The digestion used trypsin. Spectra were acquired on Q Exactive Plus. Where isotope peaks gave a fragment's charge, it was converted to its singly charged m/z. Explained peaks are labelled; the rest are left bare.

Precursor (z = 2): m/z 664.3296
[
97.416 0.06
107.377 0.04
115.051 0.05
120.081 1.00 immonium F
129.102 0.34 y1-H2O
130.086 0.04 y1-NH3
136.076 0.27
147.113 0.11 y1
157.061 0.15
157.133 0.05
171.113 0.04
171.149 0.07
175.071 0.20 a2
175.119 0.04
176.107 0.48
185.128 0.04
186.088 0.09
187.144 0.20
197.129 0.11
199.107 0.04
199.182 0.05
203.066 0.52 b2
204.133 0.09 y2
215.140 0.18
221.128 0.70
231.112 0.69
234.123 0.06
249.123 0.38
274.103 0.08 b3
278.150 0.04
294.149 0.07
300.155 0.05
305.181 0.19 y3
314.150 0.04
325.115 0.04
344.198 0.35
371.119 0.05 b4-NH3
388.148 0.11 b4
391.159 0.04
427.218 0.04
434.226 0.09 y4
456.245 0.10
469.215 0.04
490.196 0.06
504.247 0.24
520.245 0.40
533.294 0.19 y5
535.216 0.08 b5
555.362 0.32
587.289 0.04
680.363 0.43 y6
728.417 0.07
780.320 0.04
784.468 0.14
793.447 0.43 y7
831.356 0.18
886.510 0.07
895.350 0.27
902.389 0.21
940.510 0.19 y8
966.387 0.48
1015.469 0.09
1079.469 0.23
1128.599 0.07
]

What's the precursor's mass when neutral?
Neutral mass = 2 × (m/z − 1.00728) = 1326.645 Da.

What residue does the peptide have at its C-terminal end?
K = lysine.

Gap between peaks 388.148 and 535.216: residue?
The gap equals 147.068 and corresponds to phenylalanine (F), which has a residue mass of 147.068.

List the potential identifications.
SDANFLFVETGK (0.99)

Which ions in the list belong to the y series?
y1, y2, y3, y4, y5, y6, y7 and y8.

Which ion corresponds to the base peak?
What appears at m/z 120.081 is immonium F, namely the immonium ion of phenylalanine.

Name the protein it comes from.
Histidinol-phosphate aminotransferase (hisC, A0A060HT08), residues 301 to 312.